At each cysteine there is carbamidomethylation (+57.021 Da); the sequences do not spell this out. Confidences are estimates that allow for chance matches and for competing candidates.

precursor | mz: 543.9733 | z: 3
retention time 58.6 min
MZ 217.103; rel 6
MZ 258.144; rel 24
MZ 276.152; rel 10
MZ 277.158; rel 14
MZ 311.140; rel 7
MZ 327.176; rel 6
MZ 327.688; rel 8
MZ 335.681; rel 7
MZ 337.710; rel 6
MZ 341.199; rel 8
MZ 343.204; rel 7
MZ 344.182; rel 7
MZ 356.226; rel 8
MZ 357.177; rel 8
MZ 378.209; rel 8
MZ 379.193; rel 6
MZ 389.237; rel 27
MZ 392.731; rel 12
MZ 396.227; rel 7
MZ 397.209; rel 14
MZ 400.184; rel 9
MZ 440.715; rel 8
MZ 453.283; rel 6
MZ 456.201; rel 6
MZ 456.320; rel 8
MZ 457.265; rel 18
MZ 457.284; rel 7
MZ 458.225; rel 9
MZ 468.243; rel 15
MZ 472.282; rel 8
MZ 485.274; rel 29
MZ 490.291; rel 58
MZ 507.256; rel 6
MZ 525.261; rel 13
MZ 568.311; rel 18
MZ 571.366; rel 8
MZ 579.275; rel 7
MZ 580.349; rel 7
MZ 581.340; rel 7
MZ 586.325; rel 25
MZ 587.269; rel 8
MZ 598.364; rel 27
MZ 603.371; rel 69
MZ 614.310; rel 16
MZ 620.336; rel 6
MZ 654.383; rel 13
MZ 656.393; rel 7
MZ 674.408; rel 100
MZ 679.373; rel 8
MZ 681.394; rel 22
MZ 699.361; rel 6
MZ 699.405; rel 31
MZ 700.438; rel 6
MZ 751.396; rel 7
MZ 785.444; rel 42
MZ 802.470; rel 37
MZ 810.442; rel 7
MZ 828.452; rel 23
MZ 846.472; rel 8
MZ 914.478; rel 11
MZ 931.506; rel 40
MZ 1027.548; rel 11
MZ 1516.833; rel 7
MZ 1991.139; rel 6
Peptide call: LKNELTEQAITLEK
Confidence: almost certain, 99%
Modifications: none; Elemental formula: C71H124N18O25; Error: -0.3 ppm; Matched intensity: 70%; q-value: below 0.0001; Protein: MICOS complex subunit mic60 (mic60, O59725); Organism: Schizosaccharomyces pombe
Peaks accounted for:
258.144: y2-H2O
276.152: y2
337.710: y6²⁺
341.199: b6-H2O²⁺
344.182: internal ELT
356.226: b3
357.177: internal NEL
389.237: y3
392.731: y7-H2O²⁺
457.265: internal ITLE
458.225: internal NELT
468.243: b4-NH3
472.282: y4-H2O
485.274: b4
490.291: y4
580.349: b5-H2O
581.340: b5-NH3
598.364: b5
603.371: y5
656.393: y6-H2O
674.408: y6
681.394: b6-H2O
699.405: b6
785.444: y7-NH3
802.470: y7
810.442: b7-H2O
828.452: b7
914.478: y8-NH3
931.506: y8
1027.548: b9
1516.833: y13

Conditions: Biological source: Schizosaccharomyces pombe 927. The proteins were cleaved with trypsin. Note that the instrument was timsTOF Pro.